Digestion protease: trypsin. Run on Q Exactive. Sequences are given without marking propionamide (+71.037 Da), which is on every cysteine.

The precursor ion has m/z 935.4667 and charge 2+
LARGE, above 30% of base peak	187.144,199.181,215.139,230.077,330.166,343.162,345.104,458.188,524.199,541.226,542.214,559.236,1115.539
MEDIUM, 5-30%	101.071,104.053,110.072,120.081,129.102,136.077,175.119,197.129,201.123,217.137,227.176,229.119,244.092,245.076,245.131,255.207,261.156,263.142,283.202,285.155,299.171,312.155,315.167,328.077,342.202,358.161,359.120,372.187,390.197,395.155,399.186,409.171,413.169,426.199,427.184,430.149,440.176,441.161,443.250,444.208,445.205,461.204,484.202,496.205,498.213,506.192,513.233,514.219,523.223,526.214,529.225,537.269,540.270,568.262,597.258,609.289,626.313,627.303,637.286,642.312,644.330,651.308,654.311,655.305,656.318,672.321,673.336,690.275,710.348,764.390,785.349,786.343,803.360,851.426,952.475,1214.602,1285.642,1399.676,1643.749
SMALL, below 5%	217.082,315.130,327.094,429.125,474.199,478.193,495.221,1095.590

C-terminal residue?
Residue: lysine (K).

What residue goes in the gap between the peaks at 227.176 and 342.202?
Observed 115.026, residue mass 115.027, matched to aspartate (D).

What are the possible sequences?
LIDENAVYTSLNFENK
Confidence: 99%

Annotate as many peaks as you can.
261.156 -> y2, 390.197 -> y3, 537.269 -> y4, 651.308 -> y5, 764.390 -> y6, 851.426 -> y7, 952.475 -> y8, 1115.539 -> y9, 1214.602 -> y10, 1285.642 -> y11, 1399.676 -> y12, 1643.749 -> y14, 227.176 -> b2, 342.202 -> b3, 656.318 -> b6, 129.102 -> y1-H2O, 372.187 -> y3-H2O, 568.262 -> b5-NH3, 199.181 -> a2, 285.155 -> int(NAV), 315.130 -> int(ENA), 315.167 -> int(SLN), 358.161 -> int(IDE), 359.120 -> int(DEN), 120.081 -> imm(F), 136.077 -> imm(Y)

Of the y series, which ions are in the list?
y2, y3, y4, y5, y6, y7, y8, y9, y10, y11, y12 and y14.

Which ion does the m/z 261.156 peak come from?
The identity of the m/z 261.156 peak is y2: the last 2 residues (NK), charge 1+.

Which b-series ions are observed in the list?
b2, b3 and b6.